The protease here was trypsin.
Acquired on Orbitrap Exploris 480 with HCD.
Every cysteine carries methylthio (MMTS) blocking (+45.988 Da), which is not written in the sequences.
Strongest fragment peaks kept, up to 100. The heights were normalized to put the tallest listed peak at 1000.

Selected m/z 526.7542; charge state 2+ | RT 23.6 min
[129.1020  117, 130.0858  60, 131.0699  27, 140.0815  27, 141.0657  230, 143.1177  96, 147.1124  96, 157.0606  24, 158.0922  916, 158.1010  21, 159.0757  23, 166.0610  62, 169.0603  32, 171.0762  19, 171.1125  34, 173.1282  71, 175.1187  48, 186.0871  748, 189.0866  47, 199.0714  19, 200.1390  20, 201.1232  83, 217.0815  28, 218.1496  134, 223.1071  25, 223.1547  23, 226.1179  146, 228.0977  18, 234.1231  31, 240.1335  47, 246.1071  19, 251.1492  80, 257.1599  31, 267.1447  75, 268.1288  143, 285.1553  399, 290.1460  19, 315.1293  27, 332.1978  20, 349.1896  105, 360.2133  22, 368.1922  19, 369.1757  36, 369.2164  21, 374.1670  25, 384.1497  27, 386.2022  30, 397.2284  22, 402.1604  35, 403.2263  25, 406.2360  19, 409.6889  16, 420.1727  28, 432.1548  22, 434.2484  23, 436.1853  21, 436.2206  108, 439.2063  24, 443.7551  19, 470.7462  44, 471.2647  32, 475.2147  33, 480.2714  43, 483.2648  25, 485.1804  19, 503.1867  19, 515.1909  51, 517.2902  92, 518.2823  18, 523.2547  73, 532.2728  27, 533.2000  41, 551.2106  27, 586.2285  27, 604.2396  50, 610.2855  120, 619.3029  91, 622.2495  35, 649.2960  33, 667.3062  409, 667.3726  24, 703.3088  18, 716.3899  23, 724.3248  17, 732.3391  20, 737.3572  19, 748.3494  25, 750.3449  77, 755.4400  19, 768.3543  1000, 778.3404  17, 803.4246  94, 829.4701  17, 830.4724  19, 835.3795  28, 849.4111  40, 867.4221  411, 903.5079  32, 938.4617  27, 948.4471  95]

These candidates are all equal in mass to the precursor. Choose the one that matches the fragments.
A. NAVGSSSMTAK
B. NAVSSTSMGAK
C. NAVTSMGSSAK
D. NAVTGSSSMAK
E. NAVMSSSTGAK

It's D: NAVTGSSSMAK.

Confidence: confident, 99%
Ion assignments:
m/z 129.1020: y1-H2O
m/z 130.0858: y1-NH3
m/z 141.0657: int. TG-H2O
m/z 143.1177: int. AV-CO
m/z 147.1124: y1
m/z 158.0922: a2
m/z 159.0757: int. TG
m/z 169.0603: b2-NH3
m/z 171.1125: int. AV
m/z 186.0871: b2
m/z 200.1390: y2-H2O
m/z 201.1232: y2-NH3
m/z 218.1496: y2
m/z 228.0977: int. TGS-H2O
m/z 246.1071: int. TGS
m/z 257.1599: a3
m/z 267.1447: b3-H2O
m/z 268.1288: b3-NH3
m/z 285.1553: b3
m/z 349.1896: y3
m/z 368.1922: b4-H2O
m/z 369.1757: b4-NH3
m/z 386.2022: b4
m/z 436.2206: y4
m/z 523.2547: y5
m/z 610.2855: y6
m/z 649.2960: y7-H2O
m/z 667.3062: y7
m/z 750.3449: y8-H2O
m/z 768.3543: y8
m/z 849.4111: y9-H2O
m/z 867.4221: y9
m/z 938.4617: y10